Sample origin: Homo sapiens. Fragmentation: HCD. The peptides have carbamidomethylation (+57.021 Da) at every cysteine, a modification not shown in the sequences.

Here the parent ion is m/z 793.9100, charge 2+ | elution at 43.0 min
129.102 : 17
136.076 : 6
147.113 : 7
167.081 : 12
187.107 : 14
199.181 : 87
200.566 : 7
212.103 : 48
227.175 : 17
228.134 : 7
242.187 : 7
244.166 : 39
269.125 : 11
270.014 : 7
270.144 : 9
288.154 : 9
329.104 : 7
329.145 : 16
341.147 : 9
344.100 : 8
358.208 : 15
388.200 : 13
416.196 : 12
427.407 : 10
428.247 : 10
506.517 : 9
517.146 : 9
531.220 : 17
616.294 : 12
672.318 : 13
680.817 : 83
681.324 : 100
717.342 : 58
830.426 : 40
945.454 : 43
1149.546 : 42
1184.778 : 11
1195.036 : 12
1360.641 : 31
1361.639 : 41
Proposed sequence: IIPNGFDLTEENPK
P(correct): 99%
Mods: none; Molecular formula: C71H111N17O24; Calculated monoisotopic mass: 1585.7988 Da; Bond coverage: 9 of 13; Source protein: U4/U6 small nuclear ribonucleoprotein Prp3 (PRPF3, O43395); Precursor neutral mass: 1585.805 Da
Fragment matches:
y12++ isotope	681.324
a2+	199.181
y12++	680.817
y6+	717.342
int. PN	212.103
y8+	945.454
y10+	1149.546
y12+ isotope	1361.639
y7+	830.426
y2+	244.166
y12+	1360.641
int. PNGFD	531.220
y1-H2O+	129.102
b2+	227.175
y3+	358.208
y5+	616.294
int. PNGF	416.196
int. PNG	269.125
int. ENP	341.147
y1+	147.113